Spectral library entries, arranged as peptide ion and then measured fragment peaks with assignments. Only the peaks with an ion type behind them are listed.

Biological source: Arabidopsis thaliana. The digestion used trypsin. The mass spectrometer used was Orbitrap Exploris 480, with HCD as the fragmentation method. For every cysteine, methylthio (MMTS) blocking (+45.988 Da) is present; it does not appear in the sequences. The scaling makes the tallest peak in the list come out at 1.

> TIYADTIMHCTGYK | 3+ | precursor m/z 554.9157
[187.145, 1.00] (a2), [136.076, 0.51] (Imm-Y)
[147.113, 0.34] (y1), [129.103, 0.27] (y1-H2O)
[130.087, 0.23] (y1-NH3), [885.345, 0.20] (y7)
[207.113, 0.19] (YA-CO internal), [215.140, 0.17] (b2)
[754.302, 0.14] (y6), [235.108, 0.10] (YA internal)
[1214.506, 0.09] (y10), [617.243, 0.09] (y5)
[350.135, 0.07] (YAD internal), [998.428, 0.06] (y8)
[251.052, 0.06] (CT internal)
Estimated confidence: near certain, 99%

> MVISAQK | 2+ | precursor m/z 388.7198
[203.122, 1.00] (a2), [546.325, 0.67] (y5)
[433.241, 0.34] (y4), [129.103, 0.19] (y1-H2O)
[147.113, 0.17] (y1), [231.117, 0.15] (b2)
[258.145, 0.14] (y2-NH3), [346.209, 0.14] (y3)
[645.396, 0.13] (y6), [275.173, 0.10] (y2)
[173.129, 0.07] (IS-CO internal), [201.125, 0.07] (IS internal)
[257.163, 0.07] (y2-H2O), [130.086, 0.06] (y1-NH3)
[183.114, 0.06] (IS-H2O internal), [287.136, 0.06] (SAQ internal)
Estimated confidence: near certain, 99%

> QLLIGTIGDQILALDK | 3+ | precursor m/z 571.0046
[559.346, 1.00] (y5), [262.141, 0.51] (y2)
[355.235, 0.47] (b3), [672.430, 0.39] (y6)
[375.225, 0.39] (y3), [446.263, 0.39] (y4)
[626.389, 0.34] (b6), [242.150, 0.33] (b2)
[972.539, 0.32] (y9), [147.113, 0.29] (y1)
[214.156, 0.26] (a2), [608.380, 0.24] (b6-H2O)
[227.176, 0.23] (LL internal), [129.103, 0.21] (y1-H2O)
[199.181, 0.19] (LL-CO internal), [391.741, 0.18] (y7-H2O 2+)
[301.115, 0.18] (GDQ internal)
Estimated confidence: near certain, 99%